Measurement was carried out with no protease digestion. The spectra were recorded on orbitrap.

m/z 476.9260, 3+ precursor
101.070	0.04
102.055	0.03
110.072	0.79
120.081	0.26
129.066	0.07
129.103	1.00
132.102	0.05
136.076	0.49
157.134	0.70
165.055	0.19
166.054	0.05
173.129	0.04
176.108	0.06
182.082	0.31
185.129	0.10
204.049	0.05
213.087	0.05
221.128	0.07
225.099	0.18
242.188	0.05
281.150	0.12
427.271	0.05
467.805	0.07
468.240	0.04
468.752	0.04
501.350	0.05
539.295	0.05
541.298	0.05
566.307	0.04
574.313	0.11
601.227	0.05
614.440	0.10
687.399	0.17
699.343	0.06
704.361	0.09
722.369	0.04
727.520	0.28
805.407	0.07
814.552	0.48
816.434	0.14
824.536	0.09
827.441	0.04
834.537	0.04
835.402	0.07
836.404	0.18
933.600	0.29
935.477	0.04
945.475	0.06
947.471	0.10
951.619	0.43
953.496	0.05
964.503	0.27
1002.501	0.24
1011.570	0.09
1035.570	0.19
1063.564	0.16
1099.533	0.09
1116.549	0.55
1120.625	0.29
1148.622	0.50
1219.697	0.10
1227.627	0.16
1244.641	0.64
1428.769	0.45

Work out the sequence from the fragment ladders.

Precursor at m/z 476.9260 and 3+, hence neutral mass 1427.756 Da.

y ladder from the C-terminus, baseline water + proton = 19.018:
y1 182.082: +163.064 = Y
y2 281.150: +99.068 = V
y4 574.313: +293.163 = a gap that fits H + R (order open)
y5 687.399: +113.086 = L/I
y6 816.434: +129.035 = E
y7 945.475: +129.041 = E
y8 1002.501: +57.026 = G
y9 1116.549: +114.048 = N
y10 1244.641: +128.092 = K
From the final y ion to the whole peptide (MH+): 184.12 = a gap that fits A + L/I (order open)

b series from the N-terminal end, starting value H+ (1.007):
b2 185.129: +184.122 = a gap that fits A + L/I (order open)
b4 427.271: +242.142 = a gap that fits E + L/I, or K + N (order open)
b? 1011.570: +584.299 = a stretch that the mass alone does not identify
b? 1148.622: +137.052 = H
MH+ less water exceeds the last b ion by 262.13, corresponding to a gap that fits V + Y (order open)

Joining the ladders at b 1011.570 and y 574.313: 156.11 = R

The steps fix <184.122>KNGEELRHVY, where a mass stands for residues that they leave open. Mass does not tell L from I, so L stands for either.

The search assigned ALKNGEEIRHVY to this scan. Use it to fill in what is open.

- AL: calculated 184.121, observed 184.122
Total: 1427.752 Da calculated, 1427.756 Da from the precursor.

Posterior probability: 99%
Peak labels: 110.072 = immonium H, 157.134 = a2, 1244.641 = y10, 1116.549 = y9, 1148.622 = b10, 136.076 = immonium Y, 1428.769 = precursor, 182.082 = y1, 1120.625 = a10, 1002.501 = y8, 687.399 = y5, 1227.627 = y10-NH3, 816.434 = y6, 281.150 = y2, 574.313 = y4, 185.129 = b2, 1099.533 = y9-NH3, 1011.570 = b9, 945.475 = y7, 427.271 = b4, 242.188 = internal-LK, 566.307 = b10-NH3(2+), 102.055 = immonium E